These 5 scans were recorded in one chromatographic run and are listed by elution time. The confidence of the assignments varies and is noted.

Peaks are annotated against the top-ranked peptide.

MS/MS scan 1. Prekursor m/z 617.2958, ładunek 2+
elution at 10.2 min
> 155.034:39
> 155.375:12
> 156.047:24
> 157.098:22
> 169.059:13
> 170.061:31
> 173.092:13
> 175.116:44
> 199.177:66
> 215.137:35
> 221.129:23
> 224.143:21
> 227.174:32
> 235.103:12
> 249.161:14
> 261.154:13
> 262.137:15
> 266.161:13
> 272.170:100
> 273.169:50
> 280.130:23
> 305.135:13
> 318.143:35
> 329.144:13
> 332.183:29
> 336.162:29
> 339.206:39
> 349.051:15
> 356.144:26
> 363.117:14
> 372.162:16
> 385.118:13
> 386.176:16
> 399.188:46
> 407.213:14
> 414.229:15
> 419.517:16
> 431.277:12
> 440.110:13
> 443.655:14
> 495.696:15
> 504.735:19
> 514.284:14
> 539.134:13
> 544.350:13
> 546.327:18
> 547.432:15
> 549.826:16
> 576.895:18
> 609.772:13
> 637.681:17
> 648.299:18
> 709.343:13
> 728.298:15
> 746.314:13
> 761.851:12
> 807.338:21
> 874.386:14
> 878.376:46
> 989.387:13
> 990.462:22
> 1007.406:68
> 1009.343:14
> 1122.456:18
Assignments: y2 (262.137); y6 (807.338); y7 (878.376); y8 (1007.406); b2 (227.174); y8-NH3^2+ (495.696); a2 (199.177)
Top hit: LLEAC[+57.0215]TFHKD
Match probability: 90%
Alternative assignments: nothing close

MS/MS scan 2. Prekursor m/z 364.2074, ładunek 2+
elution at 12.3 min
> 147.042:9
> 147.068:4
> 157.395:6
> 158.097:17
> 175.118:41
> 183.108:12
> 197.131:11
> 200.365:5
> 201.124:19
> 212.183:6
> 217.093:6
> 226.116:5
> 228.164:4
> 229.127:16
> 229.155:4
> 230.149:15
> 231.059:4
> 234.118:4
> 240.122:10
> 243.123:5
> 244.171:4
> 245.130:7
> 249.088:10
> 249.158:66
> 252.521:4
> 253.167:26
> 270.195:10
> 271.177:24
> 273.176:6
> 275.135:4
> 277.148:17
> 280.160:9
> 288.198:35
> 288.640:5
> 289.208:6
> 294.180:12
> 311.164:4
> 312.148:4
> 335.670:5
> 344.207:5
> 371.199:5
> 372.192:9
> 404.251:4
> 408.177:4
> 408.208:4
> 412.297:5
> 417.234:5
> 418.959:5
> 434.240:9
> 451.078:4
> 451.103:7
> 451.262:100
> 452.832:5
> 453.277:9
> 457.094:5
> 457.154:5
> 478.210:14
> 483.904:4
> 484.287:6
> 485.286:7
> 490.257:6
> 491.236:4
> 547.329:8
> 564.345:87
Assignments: none made
Top hit: no confident match

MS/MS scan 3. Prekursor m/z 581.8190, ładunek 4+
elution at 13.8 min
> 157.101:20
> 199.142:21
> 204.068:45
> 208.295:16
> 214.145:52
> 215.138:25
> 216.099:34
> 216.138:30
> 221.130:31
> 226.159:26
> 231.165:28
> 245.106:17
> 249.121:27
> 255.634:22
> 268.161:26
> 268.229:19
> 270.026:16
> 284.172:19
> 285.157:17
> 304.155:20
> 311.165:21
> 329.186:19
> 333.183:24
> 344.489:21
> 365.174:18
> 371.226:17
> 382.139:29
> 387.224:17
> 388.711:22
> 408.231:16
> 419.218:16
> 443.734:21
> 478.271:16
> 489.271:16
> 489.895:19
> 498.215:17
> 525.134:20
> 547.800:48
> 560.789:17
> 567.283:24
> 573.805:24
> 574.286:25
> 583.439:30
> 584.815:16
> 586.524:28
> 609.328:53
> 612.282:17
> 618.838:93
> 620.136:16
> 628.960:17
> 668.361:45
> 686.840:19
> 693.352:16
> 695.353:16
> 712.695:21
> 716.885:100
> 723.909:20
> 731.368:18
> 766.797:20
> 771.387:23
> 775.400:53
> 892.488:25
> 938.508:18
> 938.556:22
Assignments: y10^2+ (547.800); y12^2+ (618.838); y13^2+ (668.361); y14^2+ (716.885); y14^3+ (478.271); b6 (609.328); b9 (892.488); b8-H2O (775.400); internal NVA (285.157)
Top hit: VPNVAQPSVPVAAGPVVRPC[+57.0215]PGR
Match probability: 60%
Alternative assignments: something else, 40%

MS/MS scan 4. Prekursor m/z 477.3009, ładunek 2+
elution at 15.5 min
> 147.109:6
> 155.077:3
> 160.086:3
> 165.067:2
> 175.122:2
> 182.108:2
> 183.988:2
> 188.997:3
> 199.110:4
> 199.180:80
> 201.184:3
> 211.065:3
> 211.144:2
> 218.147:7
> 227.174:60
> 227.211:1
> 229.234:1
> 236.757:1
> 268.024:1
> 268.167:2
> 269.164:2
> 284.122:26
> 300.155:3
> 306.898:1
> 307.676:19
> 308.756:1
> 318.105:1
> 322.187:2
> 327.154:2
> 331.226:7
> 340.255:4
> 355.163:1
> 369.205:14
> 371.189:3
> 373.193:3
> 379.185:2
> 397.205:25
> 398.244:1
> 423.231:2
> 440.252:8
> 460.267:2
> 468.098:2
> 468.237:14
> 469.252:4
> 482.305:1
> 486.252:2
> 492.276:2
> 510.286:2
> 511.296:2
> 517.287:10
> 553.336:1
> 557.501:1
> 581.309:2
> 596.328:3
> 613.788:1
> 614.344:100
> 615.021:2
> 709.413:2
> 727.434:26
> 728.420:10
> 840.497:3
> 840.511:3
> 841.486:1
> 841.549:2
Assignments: none made
Top hit: unidentified

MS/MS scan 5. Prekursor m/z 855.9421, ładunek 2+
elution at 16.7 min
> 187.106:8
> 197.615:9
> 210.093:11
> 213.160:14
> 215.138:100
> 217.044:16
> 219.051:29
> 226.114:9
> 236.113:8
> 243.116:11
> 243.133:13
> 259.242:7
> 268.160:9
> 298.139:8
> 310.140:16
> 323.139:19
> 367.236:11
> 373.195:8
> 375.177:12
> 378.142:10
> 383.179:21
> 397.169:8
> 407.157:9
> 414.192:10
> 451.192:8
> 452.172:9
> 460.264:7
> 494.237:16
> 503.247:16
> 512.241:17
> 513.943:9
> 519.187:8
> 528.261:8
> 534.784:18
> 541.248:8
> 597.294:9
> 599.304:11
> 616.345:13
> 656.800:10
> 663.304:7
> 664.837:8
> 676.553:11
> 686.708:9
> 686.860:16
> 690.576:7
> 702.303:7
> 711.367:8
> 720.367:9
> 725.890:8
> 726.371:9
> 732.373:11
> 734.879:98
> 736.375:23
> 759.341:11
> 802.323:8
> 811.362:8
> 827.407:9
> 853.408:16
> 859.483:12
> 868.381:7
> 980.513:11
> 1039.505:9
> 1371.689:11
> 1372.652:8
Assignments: y4 (503.247); y5 (616.345); y12 (1371.689); y13^2+ (734.879); b2 (243.133); b9 (980.513); y5-NH3 (599.304); y7-NH3 (827.407); y13-H2O^2+ (725.890); y13-NH3^2+ (726.371); a2 (215.138); internal PDTTL (528.261)
Top hit: ELPPDTTLLDLQNNK
Match probability: 90%
Alternative assignments: nothing close

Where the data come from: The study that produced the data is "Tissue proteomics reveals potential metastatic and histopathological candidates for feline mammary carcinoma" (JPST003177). Digested with trypsin.